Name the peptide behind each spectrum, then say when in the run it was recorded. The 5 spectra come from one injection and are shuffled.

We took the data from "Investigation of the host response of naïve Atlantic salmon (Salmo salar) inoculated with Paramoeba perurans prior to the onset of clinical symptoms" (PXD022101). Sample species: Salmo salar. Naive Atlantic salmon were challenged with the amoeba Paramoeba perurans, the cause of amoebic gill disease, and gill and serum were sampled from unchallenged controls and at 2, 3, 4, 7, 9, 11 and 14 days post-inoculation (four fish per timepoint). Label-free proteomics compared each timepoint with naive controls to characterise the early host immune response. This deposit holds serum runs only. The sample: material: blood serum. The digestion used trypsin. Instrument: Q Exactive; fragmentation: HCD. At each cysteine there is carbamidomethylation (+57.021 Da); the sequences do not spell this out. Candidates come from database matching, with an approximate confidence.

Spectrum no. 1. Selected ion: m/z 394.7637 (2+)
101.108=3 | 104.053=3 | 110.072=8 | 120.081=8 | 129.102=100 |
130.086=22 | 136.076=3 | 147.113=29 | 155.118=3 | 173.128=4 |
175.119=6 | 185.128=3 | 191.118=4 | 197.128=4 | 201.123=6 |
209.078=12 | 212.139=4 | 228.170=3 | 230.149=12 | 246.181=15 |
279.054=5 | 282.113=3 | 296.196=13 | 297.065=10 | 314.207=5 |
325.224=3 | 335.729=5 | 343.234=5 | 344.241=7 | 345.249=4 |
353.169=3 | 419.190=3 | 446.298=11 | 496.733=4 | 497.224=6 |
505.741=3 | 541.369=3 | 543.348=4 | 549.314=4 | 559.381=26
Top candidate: TKITVVK
Match confidence: 99%
Explained peaks:
129.102	y1-H2O
147.113	y1
559.381	y5
130.086	y1-NH3
246.181	y2
296.196	internal ITV-H2O
230.149	b2
446.298	y4
344.241	y6^2
314.207	internal ITV
335.729	y6-NH3^2
343.234	b3
212.139	b2-H2O
345.249	y3
543.348	b5
325.224	b3-H2O
228.170	y2-H2O
541.369	y5-H2O
101.108	K immonium
Eluted at 10.9 min

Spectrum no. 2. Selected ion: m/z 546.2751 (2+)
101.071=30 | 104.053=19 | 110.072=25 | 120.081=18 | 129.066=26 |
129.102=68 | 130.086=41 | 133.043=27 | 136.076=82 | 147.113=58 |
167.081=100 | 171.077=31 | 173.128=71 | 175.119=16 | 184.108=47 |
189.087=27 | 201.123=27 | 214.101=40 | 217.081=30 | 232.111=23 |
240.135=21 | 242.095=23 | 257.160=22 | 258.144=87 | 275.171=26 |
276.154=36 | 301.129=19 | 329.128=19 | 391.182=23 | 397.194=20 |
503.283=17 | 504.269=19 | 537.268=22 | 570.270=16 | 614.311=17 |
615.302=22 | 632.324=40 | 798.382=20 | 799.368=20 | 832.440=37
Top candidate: QMSIQLDQ[Deamidated]K
Match confidence: 90%
Explained peaks:
258.144	y2-H2O
129.102	y1-H2O
147.113	y1
130.086	y1-NH3
632.324	y5
832.440	y7
276.154	y2
101.071	a1
242.095	b2-H2O
232.111	a2
391.182	y3
537.268	precursor-H2O^2
615.302	y5-NH3
798.382	b7-H2O
799.368	b7-NH3
504.269	y4
104.053	M immonium
329.128	b3-H2O
614.311	y5-H2O
570.270	b5-H2O
Eluted at 24.8 min

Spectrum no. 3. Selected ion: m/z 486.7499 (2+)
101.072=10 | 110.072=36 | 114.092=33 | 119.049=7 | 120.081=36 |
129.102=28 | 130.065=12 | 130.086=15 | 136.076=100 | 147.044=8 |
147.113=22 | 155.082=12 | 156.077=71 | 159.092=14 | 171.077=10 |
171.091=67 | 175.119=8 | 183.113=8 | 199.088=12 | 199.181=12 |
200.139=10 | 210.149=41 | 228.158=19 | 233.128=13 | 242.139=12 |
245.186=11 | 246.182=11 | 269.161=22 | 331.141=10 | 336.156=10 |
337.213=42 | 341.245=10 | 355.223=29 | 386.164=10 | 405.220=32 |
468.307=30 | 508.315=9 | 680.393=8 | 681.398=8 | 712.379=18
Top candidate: YPGSWLLH
Match confidence: 95%
Explained peaks:
136.076	Y immonium
156.077	y1
110.072	H immonium
405.220	y7^2
269.161	y2
712.379	y6
159.092	W immonium
233.128	a2
331.141	internal GSW
Eluted at 38.9 min

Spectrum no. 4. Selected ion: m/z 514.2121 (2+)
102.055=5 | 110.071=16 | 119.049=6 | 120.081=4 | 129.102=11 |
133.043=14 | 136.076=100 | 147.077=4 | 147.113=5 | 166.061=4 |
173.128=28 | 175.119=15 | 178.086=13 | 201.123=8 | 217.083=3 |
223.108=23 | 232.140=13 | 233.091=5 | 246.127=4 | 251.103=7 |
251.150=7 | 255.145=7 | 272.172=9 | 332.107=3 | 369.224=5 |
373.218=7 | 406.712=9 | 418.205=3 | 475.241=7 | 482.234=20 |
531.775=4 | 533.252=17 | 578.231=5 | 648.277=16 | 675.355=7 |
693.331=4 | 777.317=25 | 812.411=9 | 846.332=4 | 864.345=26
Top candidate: YSEDCTPR
Match confidence: 99%
Explained peaks:
136.076	Y immonium
864.345	y7
777.317	y6
223.108	a2
533.252	y4
648.277	y5
175.119	y1
133.043	C(cam) immonium
272.172	y2
251.103	b2
373.218	y3
255.145	y2-NH3
233.091	b2-H2O
102.055	E immonium
846.332	y7-H2O
332.107	internal SED
217.083	internal SE
Eluted at 10.6 min

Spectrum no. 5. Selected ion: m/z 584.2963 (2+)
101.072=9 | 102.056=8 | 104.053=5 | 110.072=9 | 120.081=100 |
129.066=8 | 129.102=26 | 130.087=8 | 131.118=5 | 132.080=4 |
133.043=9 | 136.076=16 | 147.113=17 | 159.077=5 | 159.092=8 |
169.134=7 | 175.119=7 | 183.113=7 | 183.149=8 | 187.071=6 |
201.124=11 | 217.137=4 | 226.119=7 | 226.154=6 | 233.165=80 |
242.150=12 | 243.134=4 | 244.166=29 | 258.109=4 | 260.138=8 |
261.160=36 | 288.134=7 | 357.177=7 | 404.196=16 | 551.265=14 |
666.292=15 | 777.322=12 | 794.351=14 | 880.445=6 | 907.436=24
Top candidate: LFLQN[Deamidated]FCPK
Match confidence: 99%
Explained peaks:
120.081	F immonium
233.165	a2
261.160	b2
244.166	y2
129.102	y1-H2O
907.436	y7
147.113	y1
404.196	y3
666.292	y5
794.351	y6
551.265	y4
242.150	internal LQ
777.322	y6-NH3
133.043	C(cam) immonium
101.072	Q immonium
130.087	y1-NH3
357.177	internal LQN[Deamidated]
226.154	y2-H2O
Eluted at 40.7 min